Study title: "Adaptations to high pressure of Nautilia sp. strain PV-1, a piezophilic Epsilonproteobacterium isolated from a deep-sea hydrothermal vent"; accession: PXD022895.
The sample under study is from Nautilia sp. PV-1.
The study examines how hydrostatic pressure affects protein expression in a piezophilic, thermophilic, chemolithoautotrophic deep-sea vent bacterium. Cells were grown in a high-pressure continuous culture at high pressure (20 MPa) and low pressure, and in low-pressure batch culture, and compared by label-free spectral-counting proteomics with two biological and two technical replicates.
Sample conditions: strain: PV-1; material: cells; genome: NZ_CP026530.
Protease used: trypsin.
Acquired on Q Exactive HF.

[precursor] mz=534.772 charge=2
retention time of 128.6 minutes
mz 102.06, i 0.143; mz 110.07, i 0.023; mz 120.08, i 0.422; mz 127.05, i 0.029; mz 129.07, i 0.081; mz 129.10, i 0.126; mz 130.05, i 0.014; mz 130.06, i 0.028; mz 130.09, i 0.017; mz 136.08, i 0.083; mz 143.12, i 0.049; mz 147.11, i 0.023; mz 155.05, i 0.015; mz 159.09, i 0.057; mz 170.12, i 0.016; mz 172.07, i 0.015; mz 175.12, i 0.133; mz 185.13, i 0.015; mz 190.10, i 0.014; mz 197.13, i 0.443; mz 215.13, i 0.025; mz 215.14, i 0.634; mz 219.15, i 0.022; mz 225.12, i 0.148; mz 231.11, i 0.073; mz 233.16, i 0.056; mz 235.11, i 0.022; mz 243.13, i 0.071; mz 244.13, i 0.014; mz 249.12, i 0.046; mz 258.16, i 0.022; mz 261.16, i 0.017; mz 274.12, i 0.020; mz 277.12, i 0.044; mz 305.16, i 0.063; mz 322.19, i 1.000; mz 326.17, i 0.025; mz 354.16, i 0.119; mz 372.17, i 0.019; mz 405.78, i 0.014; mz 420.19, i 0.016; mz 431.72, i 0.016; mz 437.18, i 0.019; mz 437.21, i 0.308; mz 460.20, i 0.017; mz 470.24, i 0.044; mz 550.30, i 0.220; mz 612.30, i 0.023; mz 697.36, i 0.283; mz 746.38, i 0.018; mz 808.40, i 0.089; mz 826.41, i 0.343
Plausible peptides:
  EIEFIDFR, probability 99%
Mods: none
Calculated monoisotopic mass: 1067.5288 Da
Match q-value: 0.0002
Protein match: Glutamine synthetase (glnA, B9L8G1)
Precursor neutral mass: 1067.529 Da
Residues whose order the peaks leave open: E1-I2
Ions assigned: 102.06 a1, 120.08 imm F, 175.12 y1, 215.14 a2, 225.12 b2-18, 233.16 internal-FI-28, 243.13 b2, 249.12 internal-EF-28, 261.16 internal-FI, 277.12 internal-EF, 305.16 y2-17, 322.19 y2, 354.16 b3-18, 420.19 y3-17, 437.21 y3, 550.30 y4, 697.36 y5, 808.40 y6-18, 826.41 y6